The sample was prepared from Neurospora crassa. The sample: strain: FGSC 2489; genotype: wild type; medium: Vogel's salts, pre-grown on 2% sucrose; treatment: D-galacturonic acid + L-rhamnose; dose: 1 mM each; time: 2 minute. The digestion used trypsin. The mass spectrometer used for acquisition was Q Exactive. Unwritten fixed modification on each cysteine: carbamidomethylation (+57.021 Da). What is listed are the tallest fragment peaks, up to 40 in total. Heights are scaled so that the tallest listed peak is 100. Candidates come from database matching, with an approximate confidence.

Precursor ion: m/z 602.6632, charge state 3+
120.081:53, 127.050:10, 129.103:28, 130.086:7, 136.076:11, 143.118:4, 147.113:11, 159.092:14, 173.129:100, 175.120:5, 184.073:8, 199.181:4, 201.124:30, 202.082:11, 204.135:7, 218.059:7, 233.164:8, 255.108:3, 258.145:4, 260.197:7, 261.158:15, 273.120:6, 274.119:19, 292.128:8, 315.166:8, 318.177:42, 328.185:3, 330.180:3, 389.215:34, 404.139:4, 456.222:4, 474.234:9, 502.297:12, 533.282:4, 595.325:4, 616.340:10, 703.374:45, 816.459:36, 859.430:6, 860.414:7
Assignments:
ion	m/z
imm(F)	120.081
y1-18	129.103
y1-17	130.086
y1	147.113
a2	173.129
internal-SN-18	184.073
b2	201.124
internal-SN	202.082
y2	204.135
internal-GNT-18	255.108
b3	258.145
y3	261.158
internal-GNT	273.120
internal-GSF-18	274.119
internal-GSF	292.128
internal-ISN	315.166
y4	318.177
y5	389.215
b5-18	474.234
y6	502.297
y7	616.340
y8	703.374
y9	816.459
b9-18	859.430
b9-17	860.414
Best candidate: SLGSFIGNTLISNLAGGGK
Confidence in the match: very high
Mods: none
Chemical formula: C79H132N22O26
Theoretical neutral mass: 1804.9683 Da
Precursor mass error: -0.3 ppm
Matched intensity: 85%
Taxon: Neurospora crassa
Observed mass: 1804.968 Da